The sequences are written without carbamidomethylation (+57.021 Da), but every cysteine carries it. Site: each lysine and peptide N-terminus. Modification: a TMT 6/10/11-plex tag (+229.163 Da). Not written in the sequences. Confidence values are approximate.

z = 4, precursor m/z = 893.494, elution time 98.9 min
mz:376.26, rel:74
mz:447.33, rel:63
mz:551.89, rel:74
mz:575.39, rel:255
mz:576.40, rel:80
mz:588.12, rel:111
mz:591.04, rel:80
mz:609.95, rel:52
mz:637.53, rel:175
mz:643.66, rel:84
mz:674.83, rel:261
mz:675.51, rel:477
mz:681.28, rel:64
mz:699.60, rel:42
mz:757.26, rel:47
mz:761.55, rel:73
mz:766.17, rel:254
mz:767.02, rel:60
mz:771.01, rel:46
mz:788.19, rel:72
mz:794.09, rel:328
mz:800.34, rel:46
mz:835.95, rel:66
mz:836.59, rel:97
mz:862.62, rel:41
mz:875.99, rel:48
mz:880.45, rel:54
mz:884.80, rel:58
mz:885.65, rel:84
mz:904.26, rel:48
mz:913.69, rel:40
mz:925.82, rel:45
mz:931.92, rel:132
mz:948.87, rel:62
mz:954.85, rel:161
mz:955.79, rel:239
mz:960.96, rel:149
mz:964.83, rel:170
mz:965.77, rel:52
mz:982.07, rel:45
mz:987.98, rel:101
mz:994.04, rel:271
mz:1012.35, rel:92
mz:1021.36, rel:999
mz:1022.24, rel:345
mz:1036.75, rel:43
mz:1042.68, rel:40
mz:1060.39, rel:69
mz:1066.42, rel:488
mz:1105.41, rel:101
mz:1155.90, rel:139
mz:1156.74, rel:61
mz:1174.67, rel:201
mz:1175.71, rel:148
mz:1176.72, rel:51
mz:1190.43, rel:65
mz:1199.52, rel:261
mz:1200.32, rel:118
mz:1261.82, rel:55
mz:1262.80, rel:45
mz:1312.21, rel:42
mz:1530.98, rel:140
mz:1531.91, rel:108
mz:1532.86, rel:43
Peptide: KQEGPATQVDSAVGTLPATSPQSTSVQAK
Confidence: 99%
Explained intensity: 46%; Protein match: Isoform 6 of Treacle protein (TCOF1, Q13428-6); Position in protein: 1054-1082; Species: Homo sapiens; Stretches of unproven order: K1-V9, D10-A12, G14-T15, P17-A18, P21-S23, S25-V26
Annotated peaks:
mz:376.26, rel:74, ion:y1
mz:447.33, rel:63, ion:y2
mz:551.89, rel:74, ion:?
mz:575.39, rel:255, ion:y3
mz:576.40, rel:80, ion:y3 isotope
mz:588.12, rel:111, ion:y9(2+)
mz:591.04, rel:80, ion:?
mz:609.95, rel:52, ion:?
mz:637.53, rel:175, ion:?
mz:643.66, rel:84, ion:?
mz:674.83, rel:261, ion:?
mz:675.51, rel:477, ion:?
mz:681.28, rel:64, ion:?
mz:699.60, rel:42, ion:b9(2+)
mz:757.26, rel:47, ion:?
mz:761.55, rel:73, ion:y5
mz:766.17, rel:254, ion:y13(2+)
mz:767.02, rel:60, ion:?
mz:771.01, rel:46, ion:?
mz:788.19, rel:72, ion:?
mz:794.09, rel:328, ion:?
mz:800.34, rel:46, ion:?
mz:835.95, rel:66, ion:b12(2+)
mz:836.59, rel:97, ion:?
mz:862.62, rel:41, ion:y6
mz:875.99, rel:48, ion:?
mz:880.45, rel:54, ion:?
mz:884.80, rel:58, ion:?
mz:885.65, rel:84, ion:b13(2+)
mz:904.26, rel:48, ion:?
mz:913.69, rel:40, ion:?
mz:925.82, rel:45, ion:?
mz:931.92, rel:132, ion:?
mz:948.87, rel:62, ion:?
mz:954.85, rel:161, ion:?
mz:955.79, rel:239, ion:b15-18(2+)
mz:960.96, rel:149, ion:?
mz:964.83, rel:170, ion:b15(2+)
mz:965.77, rel:52, ion:?
mz:982.07, rel:45, ion:?
mz:987.98, rel:101, ion:?
mz:994.04, rel:271, ion:?
mz:1012.35, rel:92, ion:b16-18(2+)
mz:1021.36, rel:999, ion:b16(2+)
mz:1022.24, rel:345, ion:?
mz:1036.75, rel:43, ion:?
mz:1042.68, rel:40, ion:?
mz:1060.39, rel:69, ion:?
mz:1066.42, rel:488, ion:?
mz:1105.41, rel:101, ion:b18(2+)
mz:1155.90, rel:139, ion:b19(2+)
mz:1156.74, rel:61, ion:?
mz:1174.67, rel:201, ion:y9
mz:1175.71, rel:148, ion:y9 isotope
mz:1176.72, rel:51, ion:?
mz:1190.43, rel:65, ion:?
mz:1199.52, rel:261, ion:b20(2+)
mz:1200.32, rel:118, ion:?
mz:1261.82, rel:55, ion:y10
mz:1262.80, rel:45, ion:y10 isotope
mz:1312.21, rel:42, ion:?
mz:1530.98, rel:140, ion:y13
mz:1531.91, rel:108, ion:y13 isotope
mz:1532.86, rel:43, ion:?

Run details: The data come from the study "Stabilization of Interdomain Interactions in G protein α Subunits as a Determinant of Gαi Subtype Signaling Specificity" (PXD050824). Species: Homo sapiens. On-bead tryptic digestion of proximity-labeled proteins, TMT 11-plex labeling, high-pH reversed-phase fractionation into eight fractions; nanoLC C18 50 cm, Orbitrap Fusion with multinotch SPS-MS3 quantitation. Digestion protease: trypsin. Mass spectrometer Orbitrap Fusion, fragmentation CID. Fragment masses are of low resolution, good to about 0.5 m/z.